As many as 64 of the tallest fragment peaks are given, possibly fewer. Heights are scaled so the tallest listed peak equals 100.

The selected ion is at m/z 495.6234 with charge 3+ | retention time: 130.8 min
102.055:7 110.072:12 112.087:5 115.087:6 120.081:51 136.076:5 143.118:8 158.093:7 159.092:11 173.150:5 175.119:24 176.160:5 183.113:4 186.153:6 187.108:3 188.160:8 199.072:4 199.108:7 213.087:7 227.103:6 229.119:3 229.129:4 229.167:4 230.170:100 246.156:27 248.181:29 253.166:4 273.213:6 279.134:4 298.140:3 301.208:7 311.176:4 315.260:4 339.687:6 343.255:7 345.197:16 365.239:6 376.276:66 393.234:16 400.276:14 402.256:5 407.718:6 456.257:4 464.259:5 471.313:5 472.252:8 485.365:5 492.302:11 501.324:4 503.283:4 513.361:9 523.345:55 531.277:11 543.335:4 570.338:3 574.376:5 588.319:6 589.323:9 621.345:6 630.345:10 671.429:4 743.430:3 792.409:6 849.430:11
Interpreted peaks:
m/z 376.276: y1
m/z 523.345: y2
m/z 393.234: b1
m/z 492.302: b2
m/z 621.345: b3
m/z 792.409: b6
m/z 849.430: b7
m/z 365.239: a1
m/z 102.055: imm. E
m/z 120.081: imm. F
m/z 136.076: imm. Y
m/z 230.170: cleaved tag
Candidate sequences:
- [TMT6plex]-YVEGGGGIFK[TMT6plex] (confidence 0.99)
Modifications: a TMT 6/10/11-plex tag on the N-terminus and a TMT 6/10/11-plex tag on K10; Calculated mass: 1483.8441 Da; Precursor mass error: +2.9 ppm; Intensity explained: 47%; Bond coverage: 7 of 9; From protein: Myo-inositol 2-dehydrogenase (EMIHUDRAFT_427003, R1CUT6); Protein's organism: Emiliania huxleyi; Neutral mass: 1483.848 Da; Residues whose order the peaks leave open: none

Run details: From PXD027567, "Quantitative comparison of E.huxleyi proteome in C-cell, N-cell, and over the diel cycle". The sample originates from Emiliania huxleyi. The sample was digested using trypsin. Which instrument and fragmentation? Q Exactive HF and HCD.